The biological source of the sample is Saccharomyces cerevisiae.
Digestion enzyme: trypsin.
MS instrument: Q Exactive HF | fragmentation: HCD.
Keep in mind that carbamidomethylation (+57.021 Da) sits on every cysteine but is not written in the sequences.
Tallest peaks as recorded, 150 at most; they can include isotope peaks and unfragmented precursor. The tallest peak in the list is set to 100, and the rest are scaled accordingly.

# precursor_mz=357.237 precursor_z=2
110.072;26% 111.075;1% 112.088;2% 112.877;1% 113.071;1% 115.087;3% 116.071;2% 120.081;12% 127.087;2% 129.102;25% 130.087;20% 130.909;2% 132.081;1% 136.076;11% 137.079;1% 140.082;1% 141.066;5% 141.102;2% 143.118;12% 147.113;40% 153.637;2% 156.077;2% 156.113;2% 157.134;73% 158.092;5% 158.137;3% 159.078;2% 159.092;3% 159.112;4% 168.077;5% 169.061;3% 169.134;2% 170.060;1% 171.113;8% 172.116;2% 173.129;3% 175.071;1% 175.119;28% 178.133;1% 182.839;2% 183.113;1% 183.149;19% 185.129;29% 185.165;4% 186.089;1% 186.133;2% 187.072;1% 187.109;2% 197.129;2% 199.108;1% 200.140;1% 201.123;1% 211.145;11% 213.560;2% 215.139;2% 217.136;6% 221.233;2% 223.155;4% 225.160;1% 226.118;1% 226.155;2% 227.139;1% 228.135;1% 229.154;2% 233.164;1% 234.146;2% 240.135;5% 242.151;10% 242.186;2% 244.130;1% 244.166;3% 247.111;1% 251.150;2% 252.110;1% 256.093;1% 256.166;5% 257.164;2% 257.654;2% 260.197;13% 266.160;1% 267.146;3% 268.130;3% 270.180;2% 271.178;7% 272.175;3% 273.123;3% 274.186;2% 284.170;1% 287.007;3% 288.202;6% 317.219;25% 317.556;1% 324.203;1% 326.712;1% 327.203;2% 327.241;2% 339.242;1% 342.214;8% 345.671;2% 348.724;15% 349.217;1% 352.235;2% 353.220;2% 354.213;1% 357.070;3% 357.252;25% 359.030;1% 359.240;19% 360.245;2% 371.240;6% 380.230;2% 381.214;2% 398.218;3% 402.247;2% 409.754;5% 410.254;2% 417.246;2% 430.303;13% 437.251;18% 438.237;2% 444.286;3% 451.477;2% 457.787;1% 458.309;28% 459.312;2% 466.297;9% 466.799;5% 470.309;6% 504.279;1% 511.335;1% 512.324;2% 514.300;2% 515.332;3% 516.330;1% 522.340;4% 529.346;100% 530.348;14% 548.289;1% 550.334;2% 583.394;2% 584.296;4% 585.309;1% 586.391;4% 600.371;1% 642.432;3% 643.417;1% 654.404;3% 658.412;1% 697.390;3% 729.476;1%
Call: ALAVAIR (confidence 99%)
Modified residues: none; Intensity explained: 44%; Bonds covered: 6 of 6; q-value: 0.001; Residues whose order the peaks leave open: none
Identified fragments: 529.346 y5; 157.134 a2; 185.129 b2; 175.119 y1; 458.309 y4; 359.240 y3; 348.724 precursor-NH3 2+; 530.348 y5 isotope; 143.118 int(AV-CO); 242.151 int(AVA); 171.113 int(AV); 342.214 y3-NH3; 271.178 y2-NH3; 288.202 y2; 256.166 b3; 158.092 y1-NH3; 642.432 y6; 158.137 a2 isotope; 459.312 y4 isotope; 360.245 y3 isotope; 172.116 int(AV) isotope; 112.088 R-NH3 immonium; 512.324 y5-NH3; 186.133 b2 isotope